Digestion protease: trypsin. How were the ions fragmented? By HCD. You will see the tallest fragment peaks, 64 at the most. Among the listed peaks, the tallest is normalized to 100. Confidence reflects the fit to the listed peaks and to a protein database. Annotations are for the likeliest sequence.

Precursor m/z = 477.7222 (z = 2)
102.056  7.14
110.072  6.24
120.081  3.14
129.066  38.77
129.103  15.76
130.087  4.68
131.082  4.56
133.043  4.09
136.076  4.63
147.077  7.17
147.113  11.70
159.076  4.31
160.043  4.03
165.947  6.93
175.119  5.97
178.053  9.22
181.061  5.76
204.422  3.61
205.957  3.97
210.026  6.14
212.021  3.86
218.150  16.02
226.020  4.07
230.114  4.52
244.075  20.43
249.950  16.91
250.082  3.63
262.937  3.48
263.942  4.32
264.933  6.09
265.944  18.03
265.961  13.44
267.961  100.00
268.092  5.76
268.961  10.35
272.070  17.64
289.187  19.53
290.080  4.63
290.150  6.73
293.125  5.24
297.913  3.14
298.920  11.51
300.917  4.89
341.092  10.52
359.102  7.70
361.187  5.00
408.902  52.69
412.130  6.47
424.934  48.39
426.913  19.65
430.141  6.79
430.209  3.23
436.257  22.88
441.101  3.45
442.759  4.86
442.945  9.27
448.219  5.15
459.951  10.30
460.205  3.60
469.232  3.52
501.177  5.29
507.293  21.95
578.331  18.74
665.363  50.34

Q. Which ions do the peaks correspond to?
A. 147.113 y1 +K; 218.150 y2 +A; 289.187 y3 +A; 436.257 y4 +F; 507.293 y5 +A; 578.331 y6 +A; 665.363 y7 +S; 290.080 b2 +EC(+57.02); 129.103 y1-H2O; 130.087 y1-NH3; 272.070 b2-H2O; 359.102 b3-H2O; 430.141 b4-H2O; 501.177 b5-H2O; 102.056 a1; 230.114 int SAA; 290.150 int AAF; 361.187 int AAFA; 120.081 immonium F; 133.043 immonium C(cam)

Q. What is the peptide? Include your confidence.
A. EC(+57.02)SAAFAAK
How sure: near certain, 99%